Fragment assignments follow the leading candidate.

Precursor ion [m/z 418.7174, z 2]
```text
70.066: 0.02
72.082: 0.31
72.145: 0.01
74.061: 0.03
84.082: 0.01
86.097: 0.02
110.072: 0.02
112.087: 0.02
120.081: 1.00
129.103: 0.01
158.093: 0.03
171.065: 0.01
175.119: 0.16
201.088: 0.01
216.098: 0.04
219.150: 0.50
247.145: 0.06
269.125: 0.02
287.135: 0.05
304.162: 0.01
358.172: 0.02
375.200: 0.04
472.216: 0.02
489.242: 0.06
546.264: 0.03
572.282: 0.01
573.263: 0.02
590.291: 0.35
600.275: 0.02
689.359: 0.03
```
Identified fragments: {"y1 +R": 175.12, "y2 +E": 304.16, "y3 +A": 375.20, "y4 +N": 489.24, "y5 +T": 590.29, "y6 +V": 689.36, "b2 +FV": 247.15, "y1-NH3": 158.09, "y2-NH3": 287.14, "y3-NH3": 358.17, "y4-NH3": 472.22, "y5-H2O": 572.28, "y5-NH3": 573.26, "a2": 219.15, "internal AE": 201.09, "internal TN": 216.10, "imm. V": 72.08, "imm. T": 74.06, "imm. R-NH3": 112.09, "imm. F": 120.08}
Match: FVTNAER
Confidence: 99%
Calculated monoisotopic mass: 835.4188 Da
Explained intensity: 94%
Cleavage: one end was not made by the enzyme

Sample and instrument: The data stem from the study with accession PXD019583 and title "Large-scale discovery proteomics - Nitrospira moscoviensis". The analysed material came from Nitrospira moscoviensis. For digestion, trypsin was used. The spectra were recorded on Q Exactive.